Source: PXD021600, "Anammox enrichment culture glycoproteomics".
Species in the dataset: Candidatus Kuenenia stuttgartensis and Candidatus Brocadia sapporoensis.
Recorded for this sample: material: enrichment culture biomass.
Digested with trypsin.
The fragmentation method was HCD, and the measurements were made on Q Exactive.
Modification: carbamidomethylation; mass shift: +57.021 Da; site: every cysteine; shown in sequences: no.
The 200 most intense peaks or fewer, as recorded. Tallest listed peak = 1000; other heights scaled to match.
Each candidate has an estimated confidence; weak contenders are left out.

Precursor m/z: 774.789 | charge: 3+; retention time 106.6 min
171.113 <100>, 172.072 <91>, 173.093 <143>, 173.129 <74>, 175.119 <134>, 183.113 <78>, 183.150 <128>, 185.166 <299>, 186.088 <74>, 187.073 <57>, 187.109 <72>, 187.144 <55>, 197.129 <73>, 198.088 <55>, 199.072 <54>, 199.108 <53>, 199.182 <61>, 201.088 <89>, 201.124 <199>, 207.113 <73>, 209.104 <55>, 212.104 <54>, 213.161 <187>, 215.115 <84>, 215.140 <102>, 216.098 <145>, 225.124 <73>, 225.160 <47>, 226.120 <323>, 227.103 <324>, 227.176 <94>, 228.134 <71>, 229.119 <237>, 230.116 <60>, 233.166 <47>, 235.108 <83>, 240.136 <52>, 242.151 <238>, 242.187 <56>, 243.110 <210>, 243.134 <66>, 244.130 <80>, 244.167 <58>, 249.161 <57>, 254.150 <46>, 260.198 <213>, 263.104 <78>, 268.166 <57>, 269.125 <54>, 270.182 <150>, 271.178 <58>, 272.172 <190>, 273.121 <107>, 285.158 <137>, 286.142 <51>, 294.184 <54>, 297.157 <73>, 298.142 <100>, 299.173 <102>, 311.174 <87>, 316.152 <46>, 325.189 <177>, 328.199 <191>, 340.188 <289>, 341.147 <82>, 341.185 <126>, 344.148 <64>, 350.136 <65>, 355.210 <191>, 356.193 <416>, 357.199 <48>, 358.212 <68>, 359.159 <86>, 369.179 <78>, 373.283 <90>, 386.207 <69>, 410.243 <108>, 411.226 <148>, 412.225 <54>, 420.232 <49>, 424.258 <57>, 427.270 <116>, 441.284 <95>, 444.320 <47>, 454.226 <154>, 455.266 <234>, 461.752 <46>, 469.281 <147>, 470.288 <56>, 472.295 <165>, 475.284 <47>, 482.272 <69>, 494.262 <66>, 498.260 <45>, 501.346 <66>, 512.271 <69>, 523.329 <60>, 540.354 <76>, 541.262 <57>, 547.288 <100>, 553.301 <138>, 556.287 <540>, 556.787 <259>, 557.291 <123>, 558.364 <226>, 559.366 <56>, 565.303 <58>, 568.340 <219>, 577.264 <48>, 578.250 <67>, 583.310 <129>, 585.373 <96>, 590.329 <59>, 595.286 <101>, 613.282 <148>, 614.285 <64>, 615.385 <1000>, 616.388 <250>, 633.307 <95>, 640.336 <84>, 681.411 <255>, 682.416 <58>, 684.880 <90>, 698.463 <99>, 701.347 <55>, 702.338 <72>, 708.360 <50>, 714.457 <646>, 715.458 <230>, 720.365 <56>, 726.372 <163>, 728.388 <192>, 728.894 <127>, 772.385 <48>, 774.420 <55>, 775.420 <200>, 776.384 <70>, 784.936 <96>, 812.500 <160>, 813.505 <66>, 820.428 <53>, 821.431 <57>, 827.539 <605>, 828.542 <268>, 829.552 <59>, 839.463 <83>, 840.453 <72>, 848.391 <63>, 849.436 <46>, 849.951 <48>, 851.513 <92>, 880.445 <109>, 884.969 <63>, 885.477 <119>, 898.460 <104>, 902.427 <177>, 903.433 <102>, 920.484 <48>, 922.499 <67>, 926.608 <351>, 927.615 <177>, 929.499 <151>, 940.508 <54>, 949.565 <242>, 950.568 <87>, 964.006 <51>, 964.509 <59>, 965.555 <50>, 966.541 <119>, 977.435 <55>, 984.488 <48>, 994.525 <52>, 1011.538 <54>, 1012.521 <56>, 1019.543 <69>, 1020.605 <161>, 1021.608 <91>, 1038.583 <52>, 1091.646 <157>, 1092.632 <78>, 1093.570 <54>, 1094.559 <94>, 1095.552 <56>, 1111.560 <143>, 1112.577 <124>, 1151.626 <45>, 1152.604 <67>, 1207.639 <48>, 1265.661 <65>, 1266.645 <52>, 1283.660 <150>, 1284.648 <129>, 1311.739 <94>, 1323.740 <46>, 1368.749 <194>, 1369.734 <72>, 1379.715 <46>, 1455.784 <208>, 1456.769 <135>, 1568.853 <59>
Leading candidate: TAPELASDLLTNGLVLVGGGALIK
Match confidence: 90%
Mods: none
Monoisotopic mass: 2321.3206 Da
Intensity explained: 31%
Backbone bonds with an ion: 15 of 23
Protein match: Cell shape-determining protein MreB (mreB, Q1PZZ1)
Position in protein: 279-302
Neutral mass: 2321.345 Da
Marked peaks:
y7	615.39
y8	714.46
y9	827.54
y10	926.61
internal-PEL	340.19
y9 isotope	828.54
y7 isotope	616.39
a3	242.15
y8 isotope	715.46
y6	558.36
y2	260.20
internal-GGGA	243.11
y10 isotope	927.62
b13	1283.66
internal-APEL	411.23
internal-PELASD	613.28
b2	173.09
internal-NGL	285.16
b6	583.31
b9-H2O	880.45
internal-TNG	273.12
b9	898.46
internal-GGAL	299.17
internal-APE	298.14
internal-GGG	172.07
y3	373.28
internal-GGA	186.09
b5	512.27
internal-LTNG	386.21
b5-H2O	494.26
y5	501.35
internal-PELASD isotope	614.29
y9 2nd isotope	829.55
b6-H2O	565.30
y2-H2O	242.19
y6 isotope	559.37
y3++	187.14
b10	1011.54
y4	444.32
internal-SDL	316.15
b14-NH3	1379.72
internal-PELAS	498.26
Another precursor seems to contribute: GVIQSAAELSGGYAAHNLLSLPR (3+, m/z 775.42): y1 175.12, b3 270.18, y2 272.17, y5 585.37, y6 698.46, y7 812.50, y8 949.57, y9 1020.61, y13 1368.75, y14 1455.78, y15 1568.85